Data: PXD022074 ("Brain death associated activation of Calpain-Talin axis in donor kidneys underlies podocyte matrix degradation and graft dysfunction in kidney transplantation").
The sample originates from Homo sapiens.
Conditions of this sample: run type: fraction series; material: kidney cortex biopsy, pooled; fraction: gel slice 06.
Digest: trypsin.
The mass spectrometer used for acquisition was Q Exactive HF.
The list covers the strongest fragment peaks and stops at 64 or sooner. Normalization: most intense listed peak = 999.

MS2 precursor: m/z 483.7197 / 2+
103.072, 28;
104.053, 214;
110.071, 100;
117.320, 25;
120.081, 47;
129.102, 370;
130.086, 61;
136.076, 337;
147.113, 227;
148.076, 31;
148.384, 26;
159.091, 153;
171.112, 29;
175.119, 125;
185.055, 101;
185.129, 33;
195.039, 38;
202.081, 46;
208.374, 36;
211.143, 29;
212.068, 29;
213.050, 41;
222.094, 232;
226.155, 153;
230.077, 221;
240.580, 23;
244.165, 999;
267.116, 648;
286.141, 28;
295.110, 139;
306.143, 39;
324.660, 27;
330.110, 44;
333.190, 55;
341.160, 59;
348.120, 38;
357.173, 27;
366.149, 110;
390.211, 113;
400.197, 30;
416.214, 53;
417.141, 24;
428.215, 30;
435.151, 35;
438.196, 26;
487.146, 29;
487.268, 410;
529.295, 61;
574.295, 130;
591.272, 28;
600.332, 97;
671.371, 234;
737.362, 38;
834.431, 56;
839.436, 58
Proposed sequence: DNYSPGWK, probability 0.99
Modified residues: none | Elemental formula: C44H59N11O14 | Theoretical neutral mass: 965.4243 Da | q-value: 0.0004 | Protein: Bifunctional glutamate/proline--tRNA ligase (EPRS1, P07814) | Organism: Homo sapiens | Order taken from the database: D1-N2
Peak identities: y1 147.113 | y2 333.190 | y3 390.211 | y4 487.268 | y5 574.295 | y6 737.362 | b2 230.077 | y1-H2O 129.102 | y1-NH3 130.086 | b2-H2O 212.068 | b2-NH3 213.050 | a2 202.081 | PGW internal 341.160 | immonium Y 136.076 | immonium W 159.091
Likely interfering peptide: MYAALGDPK, 2+, precursor 483.24. Ions: y2 244.165 | b2 295.110 | b3 366.149 | y4 416.214 | y5 529.295 | y6 600.332 | y7 671.371 | y8 834.431